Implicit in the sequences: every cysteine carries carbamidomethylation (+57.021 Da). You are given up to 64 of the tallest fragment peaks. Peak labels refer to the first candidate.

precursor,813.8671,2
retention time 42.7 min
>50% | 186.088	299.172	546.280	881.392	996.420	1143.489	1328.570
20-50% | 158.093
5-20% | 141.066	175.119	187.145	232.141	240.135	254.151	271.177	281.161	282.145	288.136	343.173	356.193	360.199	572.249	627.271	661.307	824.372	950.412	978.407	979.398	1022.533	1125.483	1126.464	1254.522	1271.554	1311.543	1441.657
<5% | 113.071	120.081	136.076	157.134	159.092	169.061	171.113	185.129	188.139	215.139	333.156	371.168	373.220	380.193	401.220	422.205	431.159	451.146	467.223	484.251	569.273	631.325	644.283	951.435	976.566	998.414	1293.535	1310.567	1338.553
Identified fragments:
| m/z | ion |
|---|---|
| 175.119 | y1 +R |
| 232.141 | y2 +G |
| 360.199 | y3 +Q |
| 546.280 | y4 +W |
| 661.307 | y5 +D |
| 824.372 | y6 +Y |
| 881.392 | y7 +G |
| 996.420 | y8 +N[Deamidated] |
| 1143.489 | y9 +F |
| 572.249 | y9++ |
| 1271.554 | y10 +Q |
| 1328.570 | y11 +G |
| 1441.657 | y12 +I |
| 186.088 | b2 +NA |
| 299.172 | b3 +I |
| 356.193 | b4 +G |
| 484.251 | b5 +Q |
| 631.325 | b6 +F |
| 343.173 | y3-NH3 |
| 644.283 | y5-NH3 |
| 978.407 | y8-H2O |
| 979.398 | y8-NH3 |
| 1125.483 | y9-H2O |
| 1126.464 | y9-NH3 |
| 1254.522 | y10-NH3 |
| 627.271 | y10-H2O++ |
| 1310.567 | y11-H2O |
| 1311.543 | y11-NH3 |
| 169.061 | b2-NH3 |
| 281.161 | b3-H2O |
| 282.145 | b3-NH3 |
| 467.223 | b5-NH3 |
| 158.093 | a2 |
| 271.177 | a3 |
| 157.134 | internal-AI-CO |
| 171.113 | internal-IG |
| 185.129 | internal-AI |
| 333.156 | internal-GQF |
| 451.146 | internal-N[Deamidated]GYD |
| 120.081 | imm(F) |
| 136.076 | imm(Y) |
| 159.092 | imm(W) |
Assignment: NAIGQFN[Deamidated]GYDWQGR
Confidence: 99%
Mods: deamidation on N7; Calculated mass: 1625.7223 Da; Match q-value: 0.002; Measured neutral mass: 1625.720 Da; Order not shown by the fragments: N1-A2

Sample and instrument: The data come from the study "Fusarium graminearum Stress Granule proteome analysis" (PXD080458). Source organism: Fusarium graminearum. Experimental condition: extract: stress granule-enriched fraction. The peptides come from proteins digested with trypsin. Instrument: Q Exactive.